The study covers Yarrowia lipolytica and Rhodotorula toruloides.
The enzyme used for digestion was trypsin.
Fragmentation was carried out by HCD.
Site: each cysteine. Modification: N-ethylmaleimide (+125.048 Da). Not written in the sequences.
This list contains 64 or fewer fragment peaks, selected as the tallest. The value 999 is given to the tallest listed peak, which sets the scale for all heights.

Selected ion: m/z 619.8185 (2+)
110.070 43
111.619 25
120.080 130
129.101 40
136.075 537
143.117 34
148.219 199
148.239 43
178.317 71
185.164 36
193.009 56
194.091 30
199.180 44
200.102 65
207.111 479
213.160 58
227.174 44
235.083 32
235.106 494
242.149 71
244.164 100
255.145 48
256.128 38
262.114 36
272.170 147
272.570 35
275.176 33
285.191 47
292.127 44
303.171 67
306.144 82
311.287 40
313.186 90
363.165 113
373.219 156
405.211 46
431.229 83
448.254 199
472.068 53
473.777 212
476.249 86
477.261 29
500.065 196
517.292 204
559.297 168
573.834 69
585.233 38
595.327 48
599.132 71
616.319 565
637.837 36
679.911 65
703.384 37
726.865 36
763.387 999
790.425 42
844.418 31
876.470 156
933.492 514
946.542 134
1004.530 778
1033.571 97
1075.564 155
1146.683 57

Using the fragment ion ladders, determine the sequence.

For the precursor at m/z 619.8185 in charge state 2+, the neutral mass is 1237.622 Da.

Reading the y ions from the C-terminus, with water plus a proton (19.018) as the start:
y2 272.170: +253.152 = a gap that may be P + R (this step gives no order)
y3 373.219: +101.049 = T
y4 559.297: +186.078 = W
y5 616.319: +57.022 = G
y6 763.387: +147.068 = F
y7 876.470: +113.083 = L/I
y8 933.492: +57.022 = G
y9 1004.530: +71.038 = A
y10 1075.564: +71.034 = A
Whole peptide (MH+) minus the last y ion: 163.07 = Y

b series (read from the N-terminus; start 1.007, a proton):
b2 235.106: +234.099 = a gap that may be A + Y, or F + S, or H + P (this step gives no order)
b3 306.144: +71.038 = A
b4 363.165: +57.021 = G
b5 476.249: +113.084 = L/I

That gives YAAGLFGWT[253.152]; these steps do not settle the rest. Leu and Ile weigh the same, so both are written L.

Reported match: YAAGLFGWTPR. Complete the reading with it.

- PR: calculated 253.154, observed 253.152
Its calculated mass is 1237.624 Da, and the precursor gives 1237.622.

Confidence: 99%
Explained peaks: 120.08 = imm. F, 136.08 = imm. Y, 200.10 = int(AAG), 207.11 = a2, 235.11 = b2, 242.15 = int(AGL), 255.15 = y2-NH3, 272.17 = y2, 306.14 = b3, 313.19 = int(AAGL), 363.17 = b4, 373.22 = y3, 448.25 = a5, 476.25 = b5, 559.30 = y4, 616.32 = y5, 763.39 = y6, 876.47 = y7, 933.49 = y8, 1004.53 = y9, 1075.56 = y10